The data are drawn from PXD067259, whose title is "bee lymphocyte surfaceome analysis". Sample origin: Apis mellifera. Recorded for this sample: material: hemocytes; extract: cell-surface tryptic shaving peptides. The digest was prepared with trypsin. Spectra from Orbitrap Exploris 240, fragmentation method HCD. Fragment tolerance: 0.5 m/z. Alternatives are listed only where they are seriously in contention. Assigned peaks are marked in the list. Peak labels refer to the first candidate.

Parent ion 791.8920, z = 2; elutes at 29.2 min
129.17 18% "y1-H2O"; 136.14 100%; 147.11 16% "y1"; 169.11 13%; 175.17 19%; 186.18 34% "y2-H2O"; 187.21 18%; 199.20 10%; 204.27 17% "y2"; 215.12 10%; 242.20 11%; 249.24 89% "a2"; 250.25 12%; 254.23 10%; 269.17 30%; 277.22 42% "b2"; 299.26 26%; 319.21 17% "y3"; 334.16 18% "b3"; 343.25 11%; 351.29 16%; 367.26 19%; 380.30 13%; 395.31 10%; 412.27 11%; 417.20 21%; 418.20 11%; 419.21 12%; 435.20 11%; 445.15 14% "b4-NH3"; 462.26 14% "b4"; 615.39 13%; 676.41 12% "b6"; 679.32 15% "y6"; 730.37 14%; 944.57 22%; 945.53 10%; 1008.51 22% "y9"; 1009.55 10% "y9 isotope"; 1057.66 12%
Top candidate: YLGQITLDNM[Oxidation]VDGK - 0.99
Mods: oxidation on M10; Error: -0.9 ppm; Backbone bonds with an ion: 9 of 13; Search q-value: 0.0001; Protein: Restin homolog (LOC100576717, A0A7M7GAZ3); Measured neutral mass: 1581.769 Da